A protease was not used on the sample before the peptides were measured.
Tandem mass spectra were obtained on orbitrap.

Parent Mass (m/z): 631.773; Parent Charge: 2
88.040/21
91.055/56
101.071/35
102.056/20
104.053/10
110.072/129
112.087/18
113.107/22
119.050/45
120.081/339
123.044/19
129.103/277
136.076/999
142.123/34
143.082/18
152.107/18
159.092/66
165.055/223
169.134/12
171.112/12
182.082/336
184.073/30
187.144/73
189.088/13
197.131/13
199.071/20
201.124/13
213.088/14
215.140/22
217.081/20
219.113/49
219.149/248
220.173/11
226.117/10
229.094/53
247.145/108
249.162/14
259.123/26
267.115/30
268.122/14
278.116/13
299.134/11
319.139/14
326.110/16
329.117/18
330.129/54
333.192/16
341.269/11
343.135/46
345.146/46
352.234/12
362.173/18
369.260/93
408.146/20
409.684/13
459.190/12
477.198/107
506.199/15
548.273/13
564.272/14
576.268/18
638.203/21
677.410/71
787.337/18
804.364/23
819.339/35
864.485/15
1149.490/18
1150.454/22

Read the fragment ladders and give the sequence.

The precursor at m/z 631.773, charge 2+, has a neutral mass of 1261.531 Da.

Here is the y series, read from the C-terminus and starting from water plus a proton (19.018):
y1 182.082: +163.064 = Y
y2 345.146: +163.064 = Y
y3 459.190: +114.044 = N
Delta (MH+ - last y): 803.35 = a stretch that the mass alone does not identify

The b series is read from the N-terminus and starts from a proton (1.007):
b2 247.145: +246.138 = perhaps F + V (order unknown)
b3 362.173: +115.028 = D
b4 477.198: +115.025 = D
b5 576.268: +99.070 = V
b7 804.364: +228.096 = perhaps D + L/I, or E + V, or M + P, or N + N (order unknown)
Between the last b ion and the whole peptide (MH+ - H2O): 440.16 = a stretch that the mass alone does not identify

Together the steps give [246.138 Da]DDV[228.096 Da]NYY, with each open stretch written as its mass.

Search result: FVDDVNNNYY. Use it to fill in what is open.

- FV: calculated 246.137, observed 246.138
- NN: calculated 228.086, observed 228.096
Its calculated mass is 1261.525 Da, and the precursor gives 1261.531.

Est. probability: 99%
Assignments: imm. Y (136.076), imm. F (120.081), y1 (182.082), a2 (219.149), b2 (247.145), b4 (477.198), int VDD (330.129), int NN (229.094), int NNN (343.135), y2 (345.146), b7 (804.364), imm. D (88.040), b3 (362.173), b7-NH3 (787.337), b5 (576.268), int NNNY (506.199), a5 (548.273), int NY (278.116), y3 (459.190)